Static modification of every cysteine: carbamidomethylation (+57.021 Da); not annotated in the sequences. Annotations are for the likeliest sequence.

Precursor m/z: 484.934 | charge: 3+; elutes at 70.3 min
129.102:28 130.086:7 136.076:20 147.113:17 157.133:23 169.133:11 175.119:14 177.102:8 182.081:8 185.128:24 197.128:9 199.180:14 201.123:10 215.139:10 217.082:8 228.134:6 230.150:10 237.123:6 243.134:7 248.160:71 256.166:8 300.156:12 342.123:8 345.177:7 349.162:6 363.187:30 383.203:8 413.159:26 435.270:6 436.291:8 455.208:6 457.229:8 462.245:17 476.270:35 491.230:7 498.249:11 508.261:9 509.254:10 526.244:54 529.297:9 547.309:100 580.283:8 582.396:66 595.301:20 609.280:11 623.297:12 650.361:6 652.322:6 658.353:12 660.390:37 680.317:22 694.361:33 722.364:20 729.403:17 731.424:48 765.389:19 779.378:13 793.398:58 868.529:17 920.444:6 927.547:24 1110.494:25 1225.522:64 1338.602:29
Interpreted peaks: 147.113 y1 +K; 248.160 y2 +T; 363.187 y3 +D; 476.270 y4 +L; 547.309 y5 +A; 660.390 y6 +I; 731.424 y7 +A; 927.547 y9 +PV; 455.208 b4; 526.244 b5 +A; 623.297 b6 +P; 722.364 b7 +V; 793.398 b8 +A; 129.102 y1-H2O; 130.086 y1-NH3; 230.150 y2-H2O; 345.177 y3-H2O; 529.297 y5-H2O; 462.245 b5-CH4SO; 729.403 b8-CH4SO; 498.249 a5; 595.301 a6; 157.133 AI-CO internal; 169.133 PV-CO internal; 185.128 AI internal; 197.128 PV internal; 217.082 DT internal; 256.166 AIA internal; 300.156 ALD internal; 342.123 GM[+15.9949]H internal; 413.159 GM[+15.9949]HA internal
Assignment: IGM[+15.9949]HAPVAIALDTK
Match probability: 99%
Mods: oxidation on M3
Elemental formula: C64H109N17O19S
Theoretical neutral mass: 1451.7806 Da
Matched intensity: 60%
Backbone bonds with an ion: 10 of 13
Measured neutral mass: 1451.780 Da
Residues whose order the peaks leave open: I1-H4

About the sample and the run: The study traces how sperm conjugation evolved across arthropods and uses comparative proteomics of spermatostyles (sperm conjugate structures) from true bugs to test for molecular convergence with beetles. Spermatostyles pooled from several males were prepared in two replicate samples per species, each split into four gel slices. Sample conditions: organism: Cuerna striata; material: spermatostyles (pooled from several males); extract: SDS-PAGE gel slice, in-gel tryptic digest; fraction: gel slice 2. Peptides were generated by digestion with trypsin. MS used: Orbitrap Fusion Lumos.